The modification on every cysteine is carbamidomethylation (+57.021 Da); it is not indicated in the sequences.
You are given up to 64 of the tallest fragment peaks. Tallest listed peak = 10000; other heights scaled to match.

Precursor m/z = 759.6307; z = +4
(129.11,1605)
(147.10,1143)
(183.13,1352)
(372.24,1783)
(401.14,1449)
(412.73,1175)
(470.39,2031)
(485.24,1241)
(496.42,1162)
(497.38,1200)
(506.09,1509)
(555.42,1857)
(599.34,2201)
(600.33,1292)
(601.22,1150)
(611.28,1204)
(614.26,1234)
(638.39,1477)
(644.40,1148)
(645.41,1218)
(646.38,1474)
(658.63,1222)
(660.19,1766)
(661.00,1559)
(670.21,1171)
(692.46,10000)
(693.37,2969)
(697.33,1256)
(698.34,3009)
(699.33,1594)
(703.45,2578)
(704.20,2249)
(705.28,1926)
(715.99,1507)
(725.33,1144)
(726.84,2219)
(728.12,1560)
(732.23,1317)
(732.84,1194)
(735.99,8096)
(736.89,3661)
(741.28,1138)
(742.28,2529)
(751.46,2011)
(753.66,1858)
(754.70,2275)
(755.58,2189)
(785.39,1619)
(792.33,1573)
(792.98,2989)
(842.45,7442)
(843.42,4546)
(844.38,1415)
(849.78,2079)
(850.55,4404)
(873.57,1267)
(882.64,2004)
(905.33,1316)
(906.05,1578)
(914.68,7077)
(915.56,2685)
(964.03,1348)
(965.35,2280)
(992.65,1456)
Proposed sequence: LRETVVSGPLGVEDISPSM[+15.9949]SPDDKSFTR
ID confidence: 0.99
Other possibilities: nothing close
Modified residues: oxidation on M19
Intensity explained: 44%
Bonds covered: 13 of 27
From protein: TP53-binding protein 1 (Trp53bp1, A0A5H1ZRL7)
Position in protein: 1358-1385
Organism: Mus musculus
Ion assignments: b9++ (470.39); b11++ (555.42); b5 (599.34); y5 (638.39); y12++ (692.46); b6 (698.34); b6 iso1 (699.33); b14++ (726.84); y13++ (735.99); b7 (785.39); y14++ (792.33); b8 (842.45); b8 iso1 (843.42); y15++ (849.78); y16++ (914.68); y17++ (964.03); y8 (965.35); y18++ or b19++ (992.65)

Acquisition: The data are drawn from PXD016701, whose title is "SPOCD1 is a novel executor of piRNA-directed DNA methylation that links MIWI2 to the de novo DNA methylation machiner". Source species: Mus musculus. Digestion: trypsin. Precursors were fragmented using HCD; instrument: Orbitrap Fusion Lumos. Low-resolution MS/MS; allow 0.5 m/z on fragment masses.